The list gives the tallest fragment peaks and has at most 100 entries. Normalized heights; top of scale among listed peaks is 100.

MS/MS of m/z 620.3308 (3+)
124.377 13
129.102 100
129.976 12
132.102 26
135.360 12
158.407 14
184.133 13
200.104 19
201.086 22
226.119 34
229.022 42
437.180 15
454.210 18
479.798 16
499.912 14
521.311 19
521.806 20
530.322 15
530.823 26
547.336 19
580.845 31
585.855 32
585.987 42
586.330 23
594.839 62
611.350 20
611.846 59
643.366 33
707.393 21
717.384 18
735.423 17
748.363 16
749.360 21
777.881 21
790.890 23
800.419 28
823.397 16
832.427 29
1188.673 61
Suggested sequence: KYVRGLLQTEPQNNQA
Certainty: 0.90
Precursor mass error: +0.5 ppm; Intensity explained: 32%; Bonds covered: 6 of 15; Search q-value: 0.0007; Protein: Mitochondrial fission 1 protein (FIS1, Q9Y3D6); Protein positions: 92-107; Protein's organism: Homo sapiens; Observed mass: 1857.971 Da; Order not fixed by the main ion series: K1-R4, G5-Q8, N13-A16
Interpreted peaks:
547.336 → b4
479.798 → b8^2
530.322 → b9^2
1188.673 → b10
594.839 → b10^2
643.366 → b11^2
707.393 → b12^2
200.104 → y2-18
201.086 → y2-17
521.311 → b9-18^2
521.806 → b9-17^2
586.330 → b10-17^2

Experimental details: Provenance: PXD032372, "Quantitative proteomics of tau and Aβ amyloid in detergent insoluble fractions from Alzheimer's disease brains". Sample organism: Homo sapiens. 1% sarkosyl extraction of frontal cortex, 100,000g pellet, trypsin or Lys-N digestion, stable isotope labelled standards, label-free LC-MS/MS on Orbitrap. The sample: material: frontal cortex; clinical group: Alzheimer's disease. The proteins were cleaved with Lys-N. MS instrument: Orbitrap Eclipse | fragmentation: HCD.